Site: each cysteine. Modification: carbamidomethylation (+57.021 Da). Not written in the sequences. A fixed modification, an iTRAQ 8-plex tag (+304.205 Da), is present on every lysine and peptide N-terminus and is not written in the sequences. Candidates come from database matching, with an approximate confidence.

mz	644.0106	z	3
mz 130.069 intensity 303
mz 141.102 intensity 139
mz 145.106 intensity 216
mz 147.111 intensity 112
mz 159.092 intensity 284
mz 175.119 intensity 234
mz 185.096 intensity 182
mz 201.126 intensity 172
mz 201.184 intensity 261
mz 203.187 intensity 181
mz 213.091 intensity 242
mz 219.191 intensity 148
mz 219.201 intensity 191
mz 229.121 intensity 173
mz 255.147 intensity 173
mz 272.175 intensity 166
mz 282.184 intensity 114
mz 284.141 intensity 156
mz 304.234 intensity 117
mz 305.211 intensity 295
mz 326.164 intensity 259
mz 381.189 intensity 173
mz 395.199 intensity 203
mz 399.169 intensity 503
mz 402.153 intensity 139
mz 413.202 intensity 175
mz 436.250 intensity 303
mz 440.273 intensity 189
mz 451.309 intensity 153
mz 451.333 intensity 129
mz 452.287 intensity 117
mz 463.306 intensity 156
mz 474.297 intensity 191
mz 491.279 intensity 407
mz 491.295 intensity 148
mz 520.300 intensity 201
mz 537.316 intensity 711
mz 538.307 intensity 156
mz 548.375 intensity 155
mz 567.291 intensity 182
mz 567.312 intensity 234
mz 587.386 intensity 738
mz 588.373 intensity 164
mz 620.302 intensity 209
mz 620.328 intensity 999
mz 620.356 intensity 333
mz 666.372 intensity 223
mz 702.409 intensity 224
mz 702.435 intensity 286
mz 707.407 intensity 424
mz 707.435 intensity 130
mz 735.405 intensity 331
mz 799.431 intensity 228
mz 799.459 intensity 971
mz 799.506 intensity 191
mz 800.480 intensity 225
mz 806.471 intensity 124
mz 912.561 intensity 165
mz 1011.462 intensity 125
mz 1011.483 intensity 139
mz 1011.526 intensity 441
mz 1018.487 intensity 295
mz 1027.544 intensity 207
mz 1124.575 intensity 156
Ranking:
1. WEPWDLPDLSVIR	0.99
Explained intensity: 30%
Observed mass: 1929.010 Da
Interpreted peaks:
- 175.119: y1 +R
- 474.297: y4 +SVI
- 587.386: y5 +L
- 702.409: y6 +D
- 799.459: y7 +P
- 912.561: y8 +L
- 491.295: b1 +W
- 620.328: b2 +E
- 1018.487: b5 +PWD
- 463.306: a1
- 413.202: int PDLS
- 159.092: imm. W
- 305.211: cleaved tag

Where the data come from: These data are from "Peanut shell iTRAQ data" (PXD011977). The sample under study is from Arachis hypogaea. Experimental condition: run type: fraction series; material: shell; extract: high-pH reversed-phase peptide fraction; itraq channels: mixed treatment conditions. Protease: trypsin. The mass spectrometer used for acquisition was TripleTOF 5600.